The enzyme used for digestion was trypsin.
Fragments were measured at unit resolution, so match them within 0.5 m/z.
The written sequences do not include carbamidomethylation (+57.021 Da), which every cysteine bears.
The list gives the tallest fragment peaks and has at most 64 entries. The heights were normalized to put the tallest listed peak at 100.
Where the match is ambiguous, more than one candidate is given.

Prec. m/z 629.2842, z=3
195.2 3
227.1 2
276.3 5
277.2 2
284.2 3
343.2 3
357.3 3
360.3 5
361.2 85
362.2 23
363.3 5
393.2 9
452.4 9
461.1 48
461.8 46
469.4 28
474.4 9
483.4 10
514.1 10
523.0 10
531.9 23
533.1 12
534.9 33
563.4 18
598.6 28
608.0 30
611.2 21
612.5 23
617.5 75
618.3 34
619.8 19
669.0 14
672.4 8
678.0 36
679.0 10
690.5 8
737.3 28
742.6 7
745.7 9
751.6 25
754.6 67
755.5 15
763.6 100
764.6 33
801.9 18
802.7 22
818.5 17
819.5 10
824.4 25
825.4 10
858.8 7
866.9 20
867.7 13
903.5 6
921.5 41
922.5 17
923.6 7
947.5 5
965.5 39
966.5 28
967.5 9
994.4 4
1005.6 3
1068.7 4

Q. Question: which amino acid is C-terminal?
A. Arginine, R.

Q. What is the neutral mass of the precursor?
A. The calculation (m/z − 1.00728) × 3 returns 1884.831 Da.

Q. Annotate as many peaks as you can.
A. y2 361.2, y4 563.4, y6 737.3, y7 824.4, y8 921.5, y8^2 461.1, y9 1068.7, y9^2 534.9, y12^2 678.0, y13^2 751.6, y14^2 801.9, b3 284.2, b8 818.5, b9 965.5, b9^2 483.4, b10^2 531.9, b15^2 763.6, y2-H2O 343.2, y13-H2O^2 742.6, b7-H2O 672.4, b9-H2O^2 474.4, b10-H2O^2 523.0, a4 357.3, y12^3 or y8-H2O^2 452.4, y2 13C 362.2, b8 13C 819.5, y7 13C 825.4, y8 13C 922.5, b9 13C 966.5

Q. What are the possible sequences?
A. GPETM[Oxidation]ASKFPSSSSDWR
Assignment confidence: 99%

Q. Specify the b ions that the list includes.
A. b3, b8, b9, b10 and b15.